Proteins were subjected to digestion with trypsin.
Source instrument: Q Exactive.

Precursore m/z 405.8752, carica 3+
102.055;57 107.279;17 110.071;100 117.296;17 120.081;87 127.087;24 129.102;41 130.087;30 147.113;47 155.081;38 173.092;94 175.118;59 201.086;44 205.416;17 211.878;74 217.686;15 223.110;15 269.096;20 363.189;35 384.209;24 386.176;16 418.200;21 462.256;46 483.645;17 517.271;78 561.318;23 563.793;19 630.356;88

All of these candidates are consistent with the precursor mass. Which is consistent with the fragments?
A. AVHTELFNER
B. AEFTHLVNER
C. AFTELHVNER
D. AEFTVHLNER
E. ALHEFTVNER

Select B (AEFTHLVNER).

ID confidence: 99%
Interpreted peaks: 110.071 [imm(H)]; 173.092 [a2+]; 630.356 [y5+]; 120.081 [imm(F)]; 517.271 [y4+]; 175.118 [y1+]; 102.055 [imm(E)]; 201.086 [b2+]; 384.209 [y6++]; 418.200 [y3+]